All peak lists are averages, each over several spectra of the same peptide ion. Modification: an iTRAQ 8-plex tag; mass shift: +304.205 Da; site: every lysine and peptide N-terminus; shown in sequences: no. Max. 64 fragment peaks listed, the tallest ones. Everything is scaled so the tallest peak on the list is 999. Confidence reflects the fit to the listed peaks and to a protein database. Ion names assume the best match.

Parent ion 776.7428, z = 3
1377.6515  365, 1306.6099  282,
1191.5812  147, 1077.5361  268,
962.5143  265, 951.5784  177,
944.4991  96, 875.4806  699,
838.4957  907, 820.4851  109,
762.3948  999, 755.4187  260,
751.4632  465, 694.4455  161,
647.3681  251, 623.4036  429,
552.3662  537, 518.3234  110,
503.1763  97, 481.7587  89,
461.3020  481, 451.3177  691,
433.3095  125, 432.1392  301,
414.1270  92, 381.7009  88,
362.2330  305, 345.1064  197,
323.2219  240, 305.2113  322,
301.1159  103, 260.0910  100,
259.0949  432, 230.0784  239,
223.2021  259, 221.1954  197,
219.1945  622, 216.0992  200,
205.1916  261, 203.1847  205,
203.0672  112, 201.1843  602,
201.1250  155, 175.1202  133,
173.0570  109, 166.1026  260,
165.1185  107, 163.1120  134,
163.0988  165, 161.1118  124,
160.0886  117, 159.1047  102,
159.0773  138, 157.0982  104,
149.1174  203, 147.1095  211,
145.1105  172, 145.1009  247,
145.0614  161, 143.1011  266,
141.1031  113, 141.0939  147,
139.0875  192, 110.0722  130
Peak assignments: {"y1": 451.3177, "y2": 552.3662, "y3": 623.4036, "y4": 694.4455, "y5": 751.4632, "y6": 838.4957, "y7": 951.5784, "b1": 362.2330, "b2": 461.3020, "b3": 518.3234, "b4": 647.3681, "b5": 762.3948, "b6": 875.4806, "b7": 962.5143, "b8": 1077.5361, "b10": 1191.5812, "b11": 1306.6099, "b12": 1377.6515, "y6-H2O": 820.4851, "b7-H2O": 944.4991, "a2": 433.3095, "SG internal": 145.0614, "VG internal": 157.0982, "DG internal": 173.0570, "IS internal": 201.1250, "SD internal": 203.0672, "SGA internal": 216.0992, "DGG internal": 230.0784, "SDG internal": 260.0910, "GGN(deam)A internal": 301.1159, "DGGN(deam) internal": 345.1064, "whole tag": 305.2113}
Ranking:
#1 GVGEDISDGGN(deam)AISGAATK - firm, 99%
Elemental formula: C83[13C]14H162N26[15N]2O37
Explained intensity: 59%
Protein: Entericidin B (ecnB, P0ADB7)

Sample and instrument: In terms of species, the sample is from Escherichia coli. MS2 fragmentation method: HCD.